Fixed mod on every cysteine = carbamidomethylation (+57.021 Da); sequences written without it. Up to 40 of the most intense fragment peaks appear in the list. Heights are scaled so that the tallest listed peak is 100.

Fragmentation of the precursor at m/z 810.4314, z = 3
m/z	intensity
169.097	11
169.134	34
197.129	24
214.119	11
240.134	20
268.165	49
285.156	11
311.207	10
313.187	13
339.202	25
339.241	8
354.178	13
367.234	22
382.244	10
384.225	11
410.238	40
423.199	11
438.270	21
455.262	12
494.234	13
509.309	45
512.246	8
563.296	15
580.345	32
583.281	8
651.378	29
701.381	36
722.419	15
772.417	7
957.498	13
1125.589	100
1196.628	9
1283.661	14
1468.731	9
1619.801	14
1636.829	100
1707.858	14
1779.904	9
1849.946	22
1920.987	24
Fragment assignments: int. AP at 169.097, int. PV-CO at 169.134, int. PV at 197.129, int. AAA at 214.119, b3 at 240.134, int. APV at 268.165, int. AAAA at 285.156, a4 at 311.207, int. AVAA at 313.187, b4 at 339.202, int. PAGGA at 354.178, int. PVAV at 367.234, a5 at 382.244, b5 at 410.238, int. PVAVA at 438.270, b6 at 509.309, y12++ at 563.296, b7 at 580.345, b8 at 651.378, y6 at 701.381, b9 at 722.419, y7 at 772.417, y10 at 957.498, y12 at 1125.589, y13 at 1196.628, y14 at 1283.661, y17 at 1468.731, y19-NH3 at 1619.801, y19 at 1636.829, y20 at 1707.858, y22 at 1849.946, y23 at 1920.987
Proposed peptides: {"AAPVAVAAAAPAGGASAPAGGAAPAKEEK": "near certain"}
Modifications: none | Formula: C105H173N31O35 | Mass error: +0.5 ppm | Explained intensity: 91% | Cleavages seen: 15 of 28 | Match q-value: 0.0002 | Source protein: Large ribosomal subunit protein P1 (rpl12p, A0A060HQZ0) | Precursor neutral mass: 2428.272 Da | Residues whose order the peaks leave open: A1-P3, P11-A12, G13-A15, P18-A19, G20-A22, P24-K29

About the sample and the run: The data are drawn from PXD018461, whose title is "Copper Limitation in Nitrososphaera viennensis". The sample comes from Nitrososphaera viennensis EN76. Sample details: strain: EN76; material: cells; treatment: copper limitation (TETA chelator); time: 13 days; extract: TRIzol protein extract. The peptides come from proteins digested with trypsin. Measured on Q Exactive Plus. The peak lists were processed by MaxQuant, which moves fragments of known charge to their 1+ m/z.